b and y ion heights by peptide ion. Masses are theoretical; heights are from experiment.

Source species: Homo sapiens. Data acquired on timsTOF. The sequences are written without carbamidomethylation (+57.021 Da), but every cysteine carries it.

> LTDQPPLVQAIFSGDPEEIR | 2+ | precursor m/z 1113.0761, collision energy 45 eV
288.203:51.3 y_2,417.246:47.4 y_3,458.225:29.5 b_4,
555.277:55.1 b_5,643.341:100.0 y_5,758.368:44.2 y_6,
765.414:32.1 b_7,815.389:33.3 y_7,864.483:60.9 b_8,
902.421:51.9 y_8,992.541:68.6 b_9,1049.490:29.5 y_9,
1063.578:19.2 b_10,1162.574:57.0 y_10,1176.662:22.4 b_11,
1233.611:22.4 y_11,1323.731:23.7 b_12,1361.670:42.3 y_12,
1460.738:64.1 y_13,1573.822:59.0 y_14,1582.811:26.3 b_15

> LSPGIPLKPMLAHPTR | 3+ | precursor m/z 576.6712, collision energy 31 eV
276.167:25.6 y_2,355.198:29.5 b_4,373.219:59.7 y_3,
413.224:23.9 y_7^2,461.750:78.4 y_8^2,510.278:21.6 y_4,
525.797:60.8 y_9^2,565.334:27.3 b_6,581.315:37.5 y_5,
582.340:58.0 y_10^2,630.866:100.0 y_11^2,687.408:88.6 y_12^2,
694.399:24.4 y_6,715.919:77.8 y_13^2,764.445:52.8 y_14^2,
825.440:48.3 y_7,922.493:54.5 y_8,1050.588:17.0 y_9,
1163.672:25.0 y_10,1260.724:56.8 y_11,1430.830:29.0 y_13

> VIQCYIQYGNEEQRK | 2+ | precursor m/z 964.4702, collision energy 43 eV
341.218:100.0 b_3,431.272:34.6 y_3,501.249:82.4 b_4,
560.315:60.3 y_4,664.312:41.2 b_5,689.358:67.6 y_5,
777.396:41.2 b_6,803.401:94.1 y_6,860.422:25.7 y_7,
905.455:27.9 b_7,1023.485:60.3 y_8,1068.518:25.0 b_8,
1151.544:33.8 y_9,1264.628:64.0 y_10,1427.691:25.7 y_11,
1497.668:41.2 b_12,1587.722:45.6 y_12

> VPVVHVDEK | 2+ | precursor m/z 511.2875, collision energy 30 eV
197.128:22.2 b_2,276.155:67.5 y_2,296.197:15.8 b_3,
391.182:17.7 y_3,395.265:19.4 b_4,490.251:27.8 y_4,
532.324:22.9 b_5,627.310:100.0 y_5,631.393:12.2 b_6,
726.378:66.5 y_6,746.420:36.7 b_7,825.446:86.5 y_7,
875.462:9.6 b_8,922.499:18.8 y_8

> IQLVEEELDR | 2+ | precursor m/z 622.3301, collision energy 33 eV
242.150:23.2 b_2,290.146:2.6 y_2,355.234:25.7 b_3,
403.230:3.3 y_3,454.302:5.7 b_4,532.273:9.9 y_4,
583.345:2.2 b_5,661.315:26.8 y_5,712.388:1.3 b_6,
790.358:59.3 y_6,841.430:1.1 b_7,889.426:66.4 y_7,
954.514:0.7 b_8,1002.510:100.0 y_8,1069.541:0.7 b_9,
1130.569:8.9 y_9

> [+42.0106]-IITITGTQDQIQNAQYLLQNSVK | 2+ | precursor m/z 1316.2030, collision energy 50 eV
333.213:100.0 y_3,447.256:35.3 y_4,575.315:52.9 y_5,
688.399:39.2 y_6,742.435:64.7 b_7,801.483:27.4 y_7,
870.493:74.5 b_8,964.546:37.3 y_8,985.520:23.5 b_9,
1092.605:35.3 y_9,1163.642:42.5 y_10,1226.663:44.4 b_11,
1405.743:19.0 y_12,1539.801:27.4 b_14

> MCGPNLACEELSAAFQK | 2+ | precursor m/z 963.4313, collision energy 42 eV
275.171:81.0 y_2,292.078:100.0 b_2,422.240:67.8 y_3,
493.277:79.3 y_4,560.196:27.3 b_5,564.314:72.7 y_5,
651.346:27.3 y_6,673.280:46.3 b_6,744.317:43.0 b_7,
764.430:89.3 y_7,893.473:44.6 y_8,904.347:33.1 b_8,
1022.515:46.3 y_9,1182.546:40.5 y_10,1253.583:30.6 y_11,
1275.517:66.9 b_11

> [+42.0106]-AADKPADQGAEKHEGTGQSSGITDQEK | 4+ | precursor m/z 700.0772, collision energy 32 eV
367.190:74.3 y_6^2,420.198:85.0 b_8^2,428.214:62.3 b_4,
439.217:89.2 y_8^2,484.228:100.0 b_10^2,519.241:51.5 y_4,
546.762:77.8 y_10^2,575.273:86.8 y_11^2,596.304:22.2 b_6,
620.289:47.9 y_5,711.331:62.9 b_7,733.373:15.0 y_6,
745.847:68.8 b_14^2,790.394:98.8 y_7,824.882:74.3 b_16^2,
839.389:69.5 b_8,851.406:76.7 y_16^2,853.392:37.1 b_17^2,
877.426:38.3 y_8,896.411:26.3 b_9,917.422:38.9 b_18^2,
964.458:46.1 y_9,967.448:37.7 b_10,1032.964:58.7 b_21^2,
1092.517:35.9 y_10,1185.544:32.3 y_23^2

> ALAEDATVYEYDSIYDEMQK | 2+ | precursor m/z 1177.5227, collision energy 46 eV
406.212:66.9 y_3,650.281:53.9 y_5,771.388:100.0 b_8,
813.345:33.9 y_6,934.452:94.8 b_9,1013.461:63.5 y_8,
1128.488:54.8 y_9,1341.584:59.1 b_12,1420.594:65.2 y_11,
1583.657:54.8 y_12

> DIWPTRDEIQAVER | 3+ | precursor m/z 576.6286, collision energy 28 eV
229.118:13.9 b_2,304.162:14.9 y_2,403.230:10.3 y_3,
415.198:6.9 b_3,474.267:40.0 y_4,480.243:4.0 y_8^2,
512.250:6.0 b_4,602.326:17.3 y_5,608.818:26.3 y_10^2,
613.298:11.6 b_5,657.344:100.0 y_11^2,715.410:5.4 y_6,
750.384:31.5 y_12^2,1013.469:5.5 b_8

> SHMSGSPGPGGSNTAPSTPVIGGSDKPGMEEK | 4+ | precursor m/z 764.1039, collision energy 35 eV
225.098:39.9 b_2,276.155:23.8 y_2,356.139:24.5 b_3,
405.198:30.8 y_3,409.707:45.0 y_7^2,419.679:34.1 b_9^2,
443.171:32.2 b_4,448.190:31.5 b_10^2,476.701:30.0 b_11^2,
500.192:32.2 b_5,510.737:27.1 y_9^2,520.217:34.4 b_12^2,
567.758:28.9 y_11^2,577.238:30.8 b_13^2,587.224:59.7 b_6,
624.300:15.0 y_12^2,627.762:62.6 b_14^2,663.281:51.7 b_15^2,
684.277:16.8 b_7,690.313:29.7 y_6,722.361:52.7 y_14^2,
741.298:37.0 b_8,772.885:40.3 y_15^2,816.401:38.1 y_16^2,
818.408:33.7 y_7,864.927:100.0 y_17^2,895.373:19.4 b_10,
900.446:75.4 y_18^2,933.435:19.8 y_8,950.970:29.3 y_19^2,
952.394:21.2 b_11,1007.991:30.0 y_20^2,1020.467:20.9 y_9,
1039.426:24.5 b_12,1051.507:16.1 y_21^2,1077.488:14.3 y_10,
1080.018:50.5 y_22^2,1108.529:11.4 y_23^2,1134.510:34.8 y_11,
1153.469:19.8 b_13,1247.594:15.4 y_12,1254.517:10.6 b_14,
1325.554:43.6 b_15,1443.715:28.6 y_14

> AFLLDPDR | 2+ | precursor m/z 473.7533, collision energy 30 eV
219.113:13.0 b_2,332.197:27.3 b_3,387.199:100.0 y_3,
502.226:61.6 y_4,615.310:62.9 y_5,728.394:85.6 y_6,
875.462:18.3 y_7

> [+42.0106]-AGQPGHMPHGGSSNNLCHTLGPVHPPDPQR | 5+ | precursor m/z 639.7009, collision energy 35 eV
400.230:88.2 y_3,515.257:78.2 y_4,612.310:33.6 y_5,
709.363:80.0 y_6,721.309:62.7 b_7,736.310:31.8 b_15^2,
846.422:100.0 y_7,941.397:75.4 b_18^2,1175.034:68.2 b_23^2